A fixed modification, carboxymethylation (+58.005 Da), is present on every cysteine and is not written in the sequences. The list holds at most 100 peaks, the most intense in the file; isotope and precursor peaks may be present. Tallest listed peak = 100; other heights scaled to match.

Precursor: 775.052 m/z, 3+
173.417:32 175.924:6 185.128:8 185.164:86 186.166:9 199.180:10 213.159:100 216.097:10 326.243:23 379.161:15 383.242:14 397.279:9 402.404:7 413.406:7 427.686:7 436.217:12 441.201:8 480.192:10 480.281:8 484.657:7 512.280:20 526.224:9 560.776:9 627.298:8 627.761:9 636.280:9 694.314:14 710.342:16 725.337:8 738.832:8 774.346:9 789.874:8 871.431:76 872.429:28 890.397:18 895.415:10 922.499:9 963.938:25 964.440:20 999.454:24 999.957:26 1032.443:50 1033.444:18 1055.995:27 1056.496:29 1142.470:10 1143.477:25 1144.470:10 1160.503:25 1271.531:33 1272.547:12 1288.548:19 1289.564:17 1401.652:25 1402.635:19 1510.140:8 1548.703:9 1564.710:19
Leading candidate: VLIAFSQYLQQCPFDEHVK (almost certain, 99%)
Chemical formula: C107H159N25O31S; Intensity explained: 75%; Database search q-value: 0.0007; Specificity: one end was not made by the enzyme
Annotated peaks: 185.128 internal-IA, 185.164 a2, 186.166 a2 iso1, 213.159 b2, 216.097 internal-SQ, 326.243 b3, 379.161 internal-SQY, 383.242 y3, 397.279 b4, 436.217 y7++, 512.280 y4, 526.224 internal-FSQY, 627.298 y5, 636.280 y10-NH3++, 871.431 y7, 872.429 y7 iso1, 890.397 y14++, 922.499 b8, 963.938 y15++, 964.440 y15++ iso1, 999.454 y16++, 999.957 y16++ iso1, 1032.443 y8, 1033.444 y8 iso1, 1055.995 y17++, 1056.496 y17++ iso1, 1143.477 y9-NH3, 1160.503 y9, 1271.531 y10-NH3, 1288.548 y10, 1401.652 y11, 1564.710 y12

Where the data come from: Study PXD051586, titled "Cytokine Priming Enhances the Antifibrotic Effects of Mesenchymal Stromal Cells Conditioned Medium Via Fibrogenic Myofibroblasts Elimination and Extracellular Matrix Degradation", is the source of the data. The sample was taken from Homo sapiens. Sample conditions: strain: adipose-derived mesenchymal stromal cells; material: conditioned medium; treatment: none (resting); extract: proteins retained on 3 kDa filter. Proteins were proteolysed with trypsin. Data were collected on Orbitrap Fusion.